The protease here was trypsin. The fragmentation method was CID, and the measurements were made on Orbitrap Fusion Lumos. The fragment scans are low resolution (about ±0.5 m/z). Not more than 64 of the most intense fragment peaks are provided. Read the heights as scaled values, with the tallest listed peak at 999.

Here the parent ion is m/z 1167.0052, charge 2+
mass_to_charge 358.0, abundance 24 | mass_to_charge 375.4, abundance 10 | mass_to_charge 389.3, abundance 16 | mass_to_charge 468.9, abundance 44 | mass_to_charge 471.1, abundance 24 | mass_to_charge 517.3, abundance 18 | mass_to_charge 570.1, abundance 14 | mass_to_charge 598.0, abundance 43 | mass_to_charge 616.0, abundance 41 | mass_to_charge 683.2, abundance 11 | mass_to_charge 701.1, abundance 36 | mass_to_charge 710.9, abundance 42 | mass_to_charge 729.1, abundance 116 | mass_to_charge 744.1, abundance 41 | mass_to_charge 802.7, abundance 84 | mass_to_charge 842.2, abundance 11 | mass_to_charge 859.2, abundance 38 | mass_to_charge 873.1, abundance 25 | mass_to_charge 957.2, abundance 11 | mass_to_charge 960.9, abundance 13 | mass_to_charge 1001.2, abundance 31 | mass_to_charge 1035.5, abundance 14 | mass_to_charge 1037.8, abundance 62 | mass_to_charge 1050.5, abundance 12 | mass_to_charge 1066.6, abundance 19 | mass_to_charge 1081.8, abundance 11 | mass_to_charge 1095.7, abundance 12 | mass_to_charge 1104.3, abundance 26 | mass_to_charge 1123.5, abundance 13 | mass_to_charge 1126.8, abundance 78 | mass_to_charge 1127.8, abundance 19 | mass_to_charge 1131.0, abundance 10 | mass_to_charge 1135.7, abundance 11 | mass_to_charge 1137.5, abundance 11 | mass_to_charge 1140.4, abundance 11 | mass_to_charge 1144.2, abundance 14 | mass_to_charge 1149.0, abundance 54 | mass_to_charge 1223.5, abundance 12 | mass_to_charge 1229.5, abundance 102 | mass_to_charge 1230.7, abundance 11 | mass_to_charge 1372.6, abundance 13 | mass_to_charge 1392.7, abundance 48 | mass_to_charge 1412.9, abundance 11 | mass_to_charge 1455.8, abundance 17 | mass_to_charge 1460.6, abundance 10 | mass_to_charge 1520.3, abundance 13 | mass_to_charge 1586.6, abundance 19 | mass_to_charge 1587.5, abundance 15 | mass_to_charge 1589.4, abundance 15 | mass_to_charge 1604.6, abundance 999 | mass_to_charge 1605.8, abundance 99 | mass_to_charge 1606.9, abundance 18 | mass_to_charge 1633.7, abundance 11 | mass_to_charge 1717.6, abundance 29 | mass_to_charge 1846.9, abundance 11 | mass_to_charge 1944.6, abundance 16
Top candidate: EEC(+125.05)EIPDYC(+125.05)QENLQTLR
P(correct): 99%
Modified residues: N-ethylmaleimide on C3 and N-ethylmaleimide on C9 | Molecular formula: C98H149N25O37S2 | Monoisotopic mass: 2331.9988 Da | Precursor error: -1.2 ppm | Explained intensity: 76% | Cleavages seen: 8 of 16 | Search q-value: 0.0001 | Precursor neutral mass: 2331.996 Da | Order not fixed by the main ion series: C3-E4, P6-D7, N12-R17
Fragment matches: 468.9 = b3-H2O | 598.0 = b4-H2O | 616.0 = b4 | 701.1 = a5 | 710.9 = b5-H2O | 729.1 = b5 | 744.1 = y6 | 802.7 = y12^2 | 859.2 = y13^2 | 873.1 = y7 | 1001.2 = y8 | 1037.8 = y15^2 | 1104.3 = b8 | 1229.5 = y9 | 1230.7 = y9+i | 1392.7 = y10 | 1604.6 = y12 | 1605.8 = y12+i | 1717.6 = y13